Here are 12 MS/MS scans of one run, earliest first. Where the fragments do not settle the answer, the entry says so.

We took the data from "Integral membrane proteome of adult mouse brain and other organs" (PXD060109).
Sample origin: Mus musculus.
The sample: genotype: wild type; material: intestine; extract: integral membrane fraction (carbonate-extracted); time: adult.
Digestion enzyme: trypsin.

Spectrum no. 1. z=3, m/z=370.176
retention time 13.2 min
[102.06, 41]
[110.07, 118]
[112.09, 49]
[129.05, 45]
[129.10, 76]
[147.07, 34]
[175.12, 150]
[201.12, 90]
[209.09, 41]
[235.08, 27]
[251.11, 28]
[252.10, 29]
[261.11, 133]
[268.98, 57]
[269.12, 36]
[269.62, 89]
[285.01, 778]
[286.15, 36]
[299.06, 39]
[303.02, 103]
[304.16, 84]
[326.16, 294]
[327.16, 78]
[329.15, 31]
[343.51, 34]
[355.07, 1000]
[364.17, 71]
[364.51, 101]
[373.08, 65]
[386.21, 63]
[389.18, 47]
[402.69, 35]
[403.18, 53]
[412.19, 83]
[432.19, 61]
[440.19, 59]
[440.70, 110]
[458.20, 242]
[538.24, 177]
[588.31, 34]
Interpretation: ERGDIN(-nh3)HER, fair
Precursor neutral mass: 1107.506 Da
Annotated peaks:
mz,ion
175.12,y1
304.16,y2
538.24,y4
269.62,y4++
326.16,y5++
412.19,y7++
327.16,y8+++
286.15,b2
458.20,b4
403.18,b7++
261.11,y4-NH3++
269.12,b2-NH3
440.19,b4-H2O
102.06,a1
364.17,prec-H2O+++
329.15,int. RGD
110.07,immonium H
112.09,immonium R-NH3

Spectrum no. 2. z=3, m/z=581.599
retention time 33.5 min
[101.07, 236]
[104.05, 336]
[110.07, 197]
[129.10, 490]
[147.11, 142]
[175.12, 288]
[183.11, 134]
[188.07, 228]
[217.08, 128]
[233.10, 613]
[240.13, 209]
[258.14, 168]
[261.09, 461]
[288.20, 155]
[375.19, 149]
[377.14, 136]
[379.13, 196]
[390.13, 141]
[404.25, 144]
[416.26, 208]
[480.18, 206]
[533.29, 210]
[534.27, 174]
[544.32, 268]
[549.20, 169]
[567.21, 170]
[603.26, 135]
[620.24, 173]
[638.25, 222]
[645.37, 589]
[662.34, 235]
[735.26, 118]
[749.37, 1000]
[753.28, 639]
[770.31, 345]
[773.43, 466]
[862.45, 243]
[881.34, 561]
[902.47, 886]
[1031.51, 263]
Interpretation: SN(-nh3)GHTSADQLSEEKEK, fair
Precursor neutral mass: 1741.775 Da
Annotated peaks:
mz,ion
147.11,y1
404.25,y3
533.29,y4
662.34,y5
749.37,y6
375.19,y6++
862.45,y7
379.13,b4
480.18,b5
567.21,b6
638.25,b7
753.28,b8
377.14,b8++
881.34,b9
129.10,y1-H2O
258.14,y2-H2O
549.20,b6-H2O
620.24,b7-H2O
735.26,b8-H2O
217.08,int. SE
101.07,immonium Q
110.07,immonium H

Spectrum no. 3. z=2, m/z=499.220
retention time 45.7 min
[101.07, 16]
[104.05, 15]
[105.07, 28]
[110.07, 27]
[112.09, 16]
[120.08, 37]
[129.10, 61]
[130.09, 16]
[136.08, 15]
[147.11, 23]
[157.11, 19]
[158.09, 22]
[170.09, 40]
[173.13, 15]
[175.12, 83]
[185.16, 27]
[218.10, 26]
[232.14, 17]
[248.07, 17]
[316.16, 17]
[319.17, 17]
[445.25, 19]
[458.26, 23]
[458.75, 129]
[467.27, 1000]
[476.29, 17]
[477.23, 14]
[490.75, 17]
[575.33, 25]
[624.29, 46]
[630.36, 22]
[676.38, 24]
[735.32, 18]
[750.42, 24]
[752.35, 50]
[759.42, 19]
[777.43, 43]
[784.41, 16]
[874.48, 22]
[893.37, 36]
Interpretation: NMQFC(pam)QR, tentative
Precursor neutral mass: 996.425 Da
Annotated peaks:
mz,ion
175.12,y1
477.23,y3
624.29,y4
752.35,y5
157.11,y1-H2O
158.09,y1-NH3
735.32,y5-NH3
218.10,a2
101.07,immonium Q
104.05,immonium M
112.09,immonium R-NH3
120.08,immonium F

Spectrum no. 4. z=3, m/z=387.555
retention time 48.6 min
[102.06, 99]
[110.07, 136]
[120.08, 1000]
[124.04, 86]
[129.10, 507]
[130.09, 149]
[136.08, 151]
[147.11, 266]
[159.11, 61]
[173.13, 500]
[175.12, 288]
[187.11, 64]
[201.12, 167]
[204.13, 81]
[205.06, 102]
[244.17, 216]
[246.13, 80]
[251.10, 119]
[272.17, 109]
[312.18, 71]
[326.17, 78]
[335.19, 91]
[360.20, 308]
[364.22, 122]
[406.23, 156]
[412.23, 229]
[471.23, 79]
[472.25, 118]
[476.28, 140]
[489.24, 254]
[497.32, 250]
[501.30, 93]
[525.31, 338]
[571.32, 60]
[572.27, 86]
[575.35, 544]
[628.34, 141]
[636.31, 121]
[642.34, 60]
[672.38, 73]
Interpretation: K(fo)LKDELASTK, speculative / KLK(fo)DELASTK, speculative
Precursor neutral mass: 1159.643 Da
Annotated peaks for the leading candidate:
mz,ion
147.11,y1
335.19,y3
406.23,y4
642.34,b5
130.09,y1-NH3
501.30,y5-H2O
129.10,a1
102.06,immonium E

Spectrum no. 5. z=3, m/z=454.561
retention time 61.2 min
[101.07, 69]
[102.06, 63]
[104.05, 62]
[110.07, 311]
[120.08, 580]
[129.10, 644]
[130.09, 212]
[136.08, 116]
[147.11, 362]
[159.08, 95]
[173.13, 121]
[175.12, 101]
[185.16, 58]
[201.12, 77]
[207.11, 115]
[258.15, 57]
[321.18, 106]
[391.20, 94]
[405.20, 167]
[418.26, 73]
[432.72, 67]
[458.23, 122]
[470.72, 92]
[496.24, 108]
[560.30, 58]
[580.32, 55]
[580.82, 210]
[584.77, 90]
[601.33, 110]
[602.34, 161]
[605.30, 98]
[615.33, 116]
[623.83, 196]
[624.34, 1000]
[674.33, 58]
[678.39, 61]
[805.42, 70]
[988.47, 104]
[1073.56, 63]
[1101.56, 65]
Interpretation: (fo)-DVKGESLFHSSK, fair / DVK(fo)GESLFHSSK, speculative
Precursor neutral mass: 1360.661 Da
Annotated peaks for the leading candidate:
mz,ion
147.11,y1
321.18,y3
458.23,y4
605.30,y5
805.42,y7
496.24,y9++
560.30,y10++
129.10,y1-H2O
130.09,y1-NH3
1101.56,y10-H2O
102.06,immonium E
110.07,immonium H
120.08,immonium F

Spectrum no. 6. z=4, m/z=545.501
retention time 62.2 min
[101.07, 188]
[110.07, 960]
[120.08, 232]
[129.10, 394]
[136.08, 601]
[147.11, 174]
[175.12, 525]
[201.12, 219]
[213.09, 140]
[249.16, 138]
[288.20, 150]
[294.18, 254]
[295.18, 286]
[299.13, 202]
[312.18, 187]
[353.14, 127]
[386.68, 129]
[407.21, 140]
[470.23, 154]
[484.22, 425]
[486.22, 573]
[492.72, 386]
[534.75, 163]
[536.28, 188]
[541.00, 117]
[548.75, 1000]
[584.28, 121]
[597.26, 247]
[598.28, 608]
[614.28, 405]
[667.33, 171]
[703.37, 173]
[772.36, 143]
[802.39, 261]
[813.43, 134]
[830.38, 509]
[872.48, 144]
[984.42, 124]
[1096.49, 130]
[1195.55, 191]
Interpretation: RFFESYHEVPDGTQC(pam)HR, good
Precursor neutral mass: 2177.975 Da
Annotated peaks:
mz,ion
175.12,y1
312.18,y2
486.22,y3
614.28,y4
772.36,y6
386.68,y6++
984.42,y8
492.72,y8++
667.33,b5
830.38,b6
484.22,b7++
1096.49,b8
548.75,b8++
1195.55,b9
598.28,b9++
597.26,y4-NH3
299.13,y4-NH3++
802.39,a6
541.00,prec-H2O++++
213.09,int. PD
101.07,immonium Q
110.07,immonium H
120.08,immonium F
136.08,immonium Y

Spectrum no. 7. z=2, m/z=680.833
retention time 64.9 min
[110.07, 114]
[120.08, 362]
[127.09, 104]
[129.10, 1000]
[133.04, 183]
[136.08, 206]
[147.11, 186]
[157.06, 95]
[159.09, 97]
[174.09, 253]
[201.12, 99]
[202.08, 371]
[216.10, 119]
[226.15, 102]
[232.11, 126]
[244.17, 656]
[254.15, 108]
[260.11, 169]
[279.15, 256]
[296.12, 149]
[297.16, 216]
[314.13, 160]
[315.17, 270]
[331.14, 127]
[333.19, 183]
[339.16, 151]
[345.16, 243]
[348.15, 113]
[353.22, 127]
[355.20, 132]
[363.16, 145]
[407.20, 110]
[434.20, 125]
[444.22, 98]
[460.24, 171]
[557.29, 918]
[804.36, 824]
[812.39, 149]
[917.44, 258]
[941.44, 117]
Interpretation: IAC(cam)VLPEEC(pam)QK, speculative
Precursor neutral mass: 1359.651 Da
Annotated peaks:
mz,ion
147.11,y1
804.36,y6
917.44,y7
345.16,b3
444.22,b4
129.10,y1-H2O
133.04,immonium C(cam)

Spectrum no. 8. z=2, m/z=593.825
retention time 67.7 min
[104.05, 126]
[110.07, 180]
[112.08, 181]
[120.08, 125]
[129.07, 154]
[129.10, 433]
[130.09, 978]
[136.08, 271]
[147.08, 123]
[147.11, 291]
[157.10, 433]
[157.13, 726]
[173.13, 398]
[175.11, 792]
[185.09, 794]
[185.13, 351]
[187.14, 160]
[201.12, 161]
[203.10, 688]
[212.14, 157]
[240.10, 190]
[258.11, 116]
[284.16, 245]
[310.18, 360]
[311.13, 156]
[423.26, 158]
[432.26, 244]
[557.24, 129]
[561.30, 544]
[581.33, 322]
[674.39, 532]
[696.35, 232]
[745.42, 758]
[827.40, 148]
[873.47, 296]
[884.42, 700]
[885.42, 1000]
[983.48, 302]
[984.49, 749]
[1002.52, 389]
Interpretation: ALEQALEK(fo)TR, fair / ALEQALEKT(fo)R, speculative
Precursor neutral mass: 1185.635 Da
Annotated peaks for the leading candidate:
mz,ion
432.26,y3
561.30,y4
674.39,y5
745.42,y6
873.47,y7
1002.52,y8
185.13,b2
157.13,a2

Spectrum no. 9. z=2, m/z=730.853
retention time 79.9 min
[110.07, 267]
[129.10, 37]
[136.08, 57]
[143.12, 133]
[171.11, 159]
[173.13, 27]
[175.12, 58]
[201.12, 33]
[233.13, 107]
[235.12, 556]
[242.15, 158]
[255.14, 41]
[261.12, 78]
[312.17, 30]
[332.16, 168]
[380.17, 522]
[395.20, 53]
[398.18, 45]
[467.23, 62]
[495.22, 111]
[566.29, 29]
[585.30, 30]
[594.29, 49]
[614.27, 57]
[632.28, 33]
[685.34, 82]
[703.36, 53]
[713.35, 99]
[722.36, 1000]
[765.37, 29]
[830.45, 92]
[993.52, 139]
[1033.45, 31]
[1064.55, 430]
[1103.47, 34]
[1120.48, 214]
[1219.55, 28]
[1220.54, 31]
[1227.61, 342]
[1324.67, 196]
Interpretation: GLAVSD(-h2o)NGPC(cam)LGYR, fair / GLAVS(-h2o)DNGPC(cam)LGYR, speculative
Precursor neutral mass: 1459.691 Da
Annotated peaks for the leading candidate:
mz,ion
175.12,y1
395.20,y3
765.37,y6
1033.45,y9
1120.48,y10
1219.55,y11
171.11,b2
242.15,b3
143.12,a2
136.08,immonium Y
1220.54,y11 13C

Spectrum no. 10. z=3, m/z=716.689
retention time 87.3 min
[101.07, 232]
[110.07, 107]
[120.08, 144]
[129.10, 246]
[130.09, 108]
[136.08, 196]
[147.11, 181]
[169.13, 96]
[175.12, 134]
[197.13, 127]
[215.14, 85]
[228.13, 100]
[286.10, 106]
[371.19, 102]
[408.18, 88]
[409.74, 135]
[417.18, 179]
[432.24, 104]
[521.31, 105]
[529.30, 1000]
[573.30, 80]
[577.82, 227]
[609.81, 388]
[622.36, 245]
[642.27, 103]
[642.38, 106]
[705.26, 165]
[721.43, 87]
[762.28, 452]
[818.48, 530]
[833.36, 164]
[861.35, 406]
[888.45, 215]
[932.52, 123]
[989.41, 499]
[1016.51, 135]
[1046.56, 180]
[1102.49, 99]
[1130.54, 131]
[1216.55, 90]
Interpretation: SRGDC(pam)DGVQINNPVTFQVK, fair
Precursor neutral mass: 2147.045 Da
Annotated peaks:
mz,ion
147.11,y1
521.31,y4
622.36,y5
721.43,y6
818.48,y7
409.74,y7++
932.52,y8
1046.56,y9
705.26,b6
762.28,b7
861.35,b8
989.41,b9
1102.49,b10
1216.55,b11
129.10,y1-H2O
130.09,y1-NH3
833.36,a8
169.13,int. PV-CO
197.13,int. PV
228.13,int. VQ
573.30,int. PVTFQ
101.07,immonium Q
120.08,immonium F

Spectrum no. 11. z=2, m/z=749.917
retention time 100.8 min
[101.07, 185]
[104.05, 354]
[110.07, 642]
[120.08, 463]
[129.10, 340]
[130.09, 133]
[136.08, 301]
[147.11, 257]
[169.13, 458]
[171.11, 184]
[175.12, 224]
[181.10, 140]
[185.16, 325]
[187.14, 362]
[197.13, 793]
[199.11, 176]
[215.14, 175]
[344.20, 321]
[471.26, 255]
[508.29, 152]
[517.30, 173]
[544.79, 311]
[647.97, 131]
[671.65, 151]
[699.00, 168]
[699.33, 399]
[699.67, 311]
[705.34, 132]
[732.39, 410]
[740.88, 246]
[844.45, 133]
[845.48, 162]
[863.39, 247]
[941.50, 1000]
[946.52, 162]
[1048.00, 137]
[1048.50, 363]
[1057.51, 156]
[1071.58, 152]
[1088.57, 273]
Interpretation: TLPVFPGGN(deam)QVQIK, tentative / TLPVFPGGNQVQ(deam)IK, speculative / TLPVFPGGNQ(deam)VQIK, speculative
Precursor neutral mass: 1497.819 Da
Annotated peaks for the leading candidate:
mz,ion
147.11,y1
844.45,y8
941.50,y9
471.26,y9++
1088.57,y10
544.79,y10++
215.14,b2
129.10,y1-H2O
130.09,y1-NH3
197.13,b2-H2O
187.14,a2
344.20,int. PVF
101.07,immonium Q
120.08,immonium F

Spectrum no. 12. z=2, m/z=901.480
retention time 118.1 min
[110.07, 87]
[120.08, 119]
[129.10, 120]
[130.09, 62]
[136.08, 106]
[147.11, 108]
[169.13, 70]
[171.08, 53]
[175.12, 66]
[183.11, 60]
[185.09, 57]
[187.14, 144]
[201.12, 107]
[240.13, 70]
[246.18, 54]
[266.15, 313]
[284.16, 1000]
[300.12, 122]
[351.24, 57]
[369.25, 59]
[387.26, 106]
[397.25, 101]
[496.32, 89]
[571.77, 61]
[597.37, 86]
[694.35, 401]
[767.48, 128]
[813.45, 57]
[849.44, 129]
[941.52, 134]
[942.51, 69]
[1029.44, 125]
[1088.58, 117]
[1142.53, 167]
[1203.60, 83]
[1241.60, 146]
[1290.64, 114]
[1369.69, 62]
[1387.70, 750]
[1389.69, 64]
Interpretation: LSTLPSDFC(pam)GLTHLVK, good
Precursor neutral mass: 1800.945 Da
Annotated peaks:
mz,ion
147.11,y1
246.18,y2
496.32,y4
597.37,y5
767.48,y7
941.52,y8
1088.58,y9
1203.60,y10
1290.64,y11
1387.70,y12
694.35,y12++
201.12,b2
129.10,y1-H2O
130.09,y1-NH3
1369.69,y12-H2O
183.11,b2-H2O
284.16,b3-H2O
397.25,b4-H2O
185.09,int. PS
300.12,int. PSD
110.07,immonium H
120.08,immonium F